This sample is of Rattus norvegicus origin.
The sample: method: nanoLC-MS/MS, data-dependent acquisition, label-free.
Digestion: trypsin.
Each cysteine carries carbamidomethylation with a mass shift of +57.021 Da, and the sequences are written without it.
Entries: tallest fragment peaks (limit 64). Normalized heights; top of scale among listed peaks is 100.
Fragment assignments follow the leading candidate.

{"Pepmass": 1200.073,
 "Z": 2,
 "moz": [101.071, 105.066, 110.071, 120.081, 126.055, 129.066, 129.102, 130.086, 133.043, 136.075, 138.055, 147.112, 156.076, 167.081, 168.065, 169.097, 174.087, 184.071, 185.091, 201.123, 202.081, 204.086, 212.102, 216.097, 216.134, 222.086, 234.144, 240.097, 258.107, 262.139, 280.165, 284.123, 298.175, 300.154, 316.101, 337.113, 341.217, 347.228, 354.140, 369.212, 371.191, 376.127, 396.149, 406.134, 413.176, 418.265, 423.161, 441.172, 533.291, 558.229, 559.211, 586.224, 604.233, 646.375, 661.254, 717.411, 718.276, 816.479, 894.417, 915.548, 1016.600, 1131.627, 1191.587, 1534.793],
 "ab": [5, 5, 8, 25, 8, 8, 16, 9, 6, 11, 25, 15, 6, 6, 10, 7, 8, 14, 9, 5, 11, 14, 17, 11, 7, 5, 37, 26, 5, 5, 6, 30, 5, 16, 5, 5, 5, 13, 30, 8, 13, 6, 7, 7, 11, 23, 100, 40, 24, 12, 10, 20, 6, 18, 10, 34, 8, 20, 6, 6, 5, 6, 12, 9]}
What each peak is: 147.11 (y1 +K), 234.14 (y2 +S), 347.23 (y3 +L), 418.27 (y4 +A), 533.29 (y5 +D), 646.38 (y6 +L), 717.41 (y7 +A), 816.48 (y8 +V), 915.55 (y9 +V), 1016.60 (y10 +T), 1131.63 (y11 +D), 1534.79 (y15), 240.10 (b2 +[Gln->pyro-Glu]-QQ), 354.14 (b3 +N), 441.17 (b4 +S), 604.23 (b5 +Y), 661.25 (b6 +G), 718.28 (b7 +G), 129.10 (y1-H2O), 130.09 (y1-NH3), 216.13 (y2-H2O), 222.09 (b2-H2O), 337.11 (b3-NH3), 423.16 (b4-H2O), 586.22 (b5-H2O), 212.10 (a2), 413.18 (a4), 174.09 (int(NS-CO)), 184.07 (int(NS-H2O)), 201.12 (int(TV)), 202.08 (int(NS)), 300.15 (int(ALD)), 371.19 (int(ALDA)), 101.07 (imm(Q)), 120.08 (imm(F)), 136.08 (imm(Y))
Best hit: [Gln->pyro-Glu]-QQNSYGGFSSTQDTVVALDALSK, 0.99
Mods: cyclisation to pyroglutamate on the N-terminus | Intensity explained: 71% | Cleavages seen: 18 of 22